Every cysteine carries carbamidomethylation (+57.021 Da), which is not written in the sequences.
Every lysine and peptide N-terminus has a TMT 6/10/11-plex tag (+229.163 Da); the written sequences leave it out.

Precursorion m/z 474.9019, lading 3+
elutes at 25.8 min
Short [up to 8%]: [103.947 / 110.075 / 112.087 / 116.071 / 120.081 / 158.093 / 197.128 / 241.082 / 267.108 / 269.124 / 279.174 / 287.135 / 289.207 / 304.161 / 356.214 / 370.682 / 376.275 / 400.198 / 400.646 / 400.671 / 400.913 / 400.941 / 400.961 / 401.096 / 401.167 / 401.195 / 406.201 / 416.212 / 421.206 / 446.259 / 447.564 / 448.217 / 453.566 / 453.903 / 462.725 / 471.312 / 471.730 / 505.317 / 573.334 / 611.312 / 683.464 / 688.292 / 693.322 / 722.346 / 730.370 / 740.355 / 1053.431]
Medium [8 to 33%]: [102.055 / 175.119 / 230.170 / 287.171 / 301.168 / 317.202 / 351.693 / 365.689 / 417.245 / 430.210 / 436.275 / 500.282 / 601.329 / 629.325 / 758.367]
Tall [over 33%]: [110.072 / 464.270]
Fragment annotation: 110.07 -> imm. H, 464.27 -> b2, 175.12 -> y1, 301.17 -> b3^2, 317.20 -> b1, 500.28 -> y4-CH4SO, 629.33 -> y5-CH4SO, 758.37 -> y6-CH4SO, 436.28 -> a2, 430.21 -> b5^2, 365.69 -> b4^2, 102.06 -> imm. E, 601.33 -> b3, 230.17 -> cleaved tag, 417.25 -> y3, 446.26 -> b2-H2O, 304.16 -> y2, 573.33 -> a3, 120.08 -> imm. F, 158.09 -> y1-NH3, 453.90 -> parent-CH4SO^3 13C, 289.21 -> a1, 453.57 -> parent-CH4SO^3, 287.14 -> y2-NH3, 693.32 -> y5, 112.09 -> imm. R-NH3, 267.11 -> int HE, 730.37 -> b4, 421.21 -> b5-H2O^2
Potential peptides: {"SFHEEM[Oxidation]LER": "99%"}
Modifications: oxidation on M6 | Calculated mass: 1421.6812 Da | Mass error: +1.9 ppm | Bond coverage: 8 of 8 | Protein match: eIF-2-alpha kinase GCN2 (Eif2ak4, D4A7V9) | Position in protein: 144-152 | Precursor neutral mass: 1421.684 Da

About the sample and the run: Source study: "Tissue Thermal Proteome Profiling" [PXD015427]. Species of origin: Rattus norvegicus. Proteins were cut into peptides with trypsin. Fragmentation by HCD; spectra measured on Q Exactive.